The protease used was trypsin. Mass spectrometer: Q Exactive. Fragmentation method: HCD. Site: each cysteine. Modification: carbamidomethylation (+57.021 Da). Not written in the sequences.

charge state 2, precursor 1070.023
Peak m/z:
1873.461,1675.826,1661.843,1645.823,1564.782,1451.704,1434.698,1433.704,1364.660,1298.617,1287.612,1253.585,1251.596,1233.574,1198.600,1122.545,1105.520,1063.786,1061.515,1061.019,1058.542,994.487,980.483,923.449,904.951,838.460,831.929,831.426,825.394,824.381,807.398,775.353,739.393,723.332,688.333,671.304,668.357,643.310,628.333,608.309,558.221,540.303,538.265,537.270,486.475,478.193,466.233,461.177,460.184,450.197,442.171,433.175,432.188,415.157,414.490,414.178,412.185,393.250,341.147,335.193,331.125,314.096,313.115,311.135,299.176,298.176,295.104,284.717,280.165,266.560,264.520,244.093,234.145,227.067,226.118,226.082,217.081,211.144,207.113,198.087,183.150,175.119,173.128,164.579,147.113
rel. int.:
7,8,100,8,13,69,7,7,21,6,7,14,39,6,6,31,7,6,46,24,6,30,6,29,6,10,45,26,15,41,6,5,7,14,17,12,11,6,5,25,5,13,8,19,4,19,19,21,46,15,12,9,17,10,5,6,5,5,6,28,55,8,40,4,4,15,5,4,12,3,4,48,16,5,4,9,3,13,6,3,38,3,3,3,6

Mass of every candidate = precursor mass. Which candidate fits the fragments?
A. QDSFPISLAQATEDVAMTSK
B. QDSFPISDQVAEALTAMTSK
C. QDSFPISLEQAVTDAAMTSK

Best fit: C

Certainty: firm
Peaks accounted for: 147.113 y1, 183.150 int(PI-CO), 211.144 int(PI), 217.081 int(TD), 226.082 b2-H2O, 227.067 b2-NH3, 234.145 y2, 244.093 b2, 280.165 int(PIS-H2O), 298.176 int(PIS), 313.115 b3-H2O, 314.096 b3-NH3, 331.125 b3, 335.193 y3, 450.197 a4, 460.184 b4-H2O, 466.233 y4, 478.193 b4, 537.270 y5, 540.303 int(PISLE), 558.221 b5-NH3, 608.309 y6, 668.357 int(PISLEQ), 671.304 b6-NH3, 688.333 b6, 723.332 y7, 824.381 y8, 831.426 y16++, 831.929 y16++ isotope, 904.951 y17++, 923.449 y9, 994.487 y10, 1061.019 p-H2O++, 1061.515 p-H2O++ isotope, 1105.520 y11-NH3, 1122.545 y11, 1233.574 y12-H2O, 1251.596 y12, 1298.617 b12-NH3, 1433.704 y14-H2O, 1434.698 y14-H2O isotope, 1451.704 y14, 1564.782 y15, 1661.843 y16